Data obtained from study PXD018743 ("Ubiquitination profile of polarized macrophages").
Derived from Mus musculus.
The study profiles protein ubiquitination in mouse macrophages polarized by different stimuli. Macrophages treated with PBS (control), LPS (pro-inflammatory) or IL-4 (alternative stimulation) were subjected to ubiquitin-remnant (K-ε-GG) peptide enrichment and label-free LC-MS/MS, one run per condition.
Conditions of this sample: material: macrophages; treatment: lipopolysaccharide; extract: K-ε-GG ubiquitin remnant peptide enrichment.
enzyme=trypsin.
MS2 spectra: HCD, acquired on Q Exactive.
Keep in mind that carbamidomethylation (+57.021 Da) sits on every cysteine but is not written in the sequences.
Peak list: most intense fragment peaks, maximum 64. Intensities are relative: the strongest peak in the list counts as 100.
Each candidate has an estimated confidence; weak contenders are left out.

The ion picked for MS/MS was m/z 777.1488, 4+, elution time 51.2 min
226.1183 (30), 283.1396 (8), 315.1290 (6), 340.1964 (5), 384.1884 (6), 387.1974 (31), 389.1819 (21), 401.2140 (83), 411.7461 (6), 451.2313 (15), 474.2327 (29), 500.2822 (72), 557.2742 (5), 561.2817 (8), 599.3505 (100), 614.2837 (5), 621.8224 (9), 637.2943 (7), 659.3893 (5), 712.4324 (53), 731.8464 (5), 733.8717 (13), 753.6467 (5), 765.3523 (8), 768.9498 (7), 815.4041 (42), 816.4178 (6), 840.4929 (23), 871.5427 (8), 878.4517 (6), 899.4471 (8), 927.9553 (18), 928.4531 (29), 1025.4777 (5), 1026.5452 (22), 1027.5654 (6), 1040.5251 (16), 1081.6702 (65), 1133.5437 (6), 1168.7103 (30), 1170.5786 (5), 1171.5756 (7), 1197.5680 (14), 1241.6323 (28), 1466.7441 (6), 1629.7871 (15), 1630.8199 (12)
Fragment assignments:
mz,ion
226.1183,int. PQ
283.1396,int. GPQ
315.1290,int. QGE
384.1884,y3-NH3
387.1974,int. SK(gg)G
389.1819,int. PQY
401.2140,y3
411.7461,y7-H2O^2
451.2313,int. PAGPQ
500.2822,y4
557.2742,int. PQYPA
599.3505,y5
712.4324,y6
733.8717,b12^2
815.4041,b13^2
840.4929,y7
899.4471,b15^2
927.9553,b16^2
928.4531,b7
1026.5452,y9
1040.5251,b18^2
1133.5437,b20^2
1170.5786,b9
1171.5756,b9 iso1
1197.5680,b21^2
1241.6323,b10
1466.7441,b12
1629.7871,b13
Match: LYHQSK(gg)GLEAPQYPAGPQGEQLVVPER, probability 0.99
Chemical formula: C138H213N39O43; Error: -0.6 ppm; Share of listed intensity explained: 75%; Bonds covered: 13 of 26; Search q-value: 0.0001; Protein's organism: Mus musculus; Measured neutral mass: 3104.566 Da; Order not fixed by the main ion series: L1-G7, L8-E9, P11-Q12, P14-A15, P17-Q18, G19-E20, P25-R27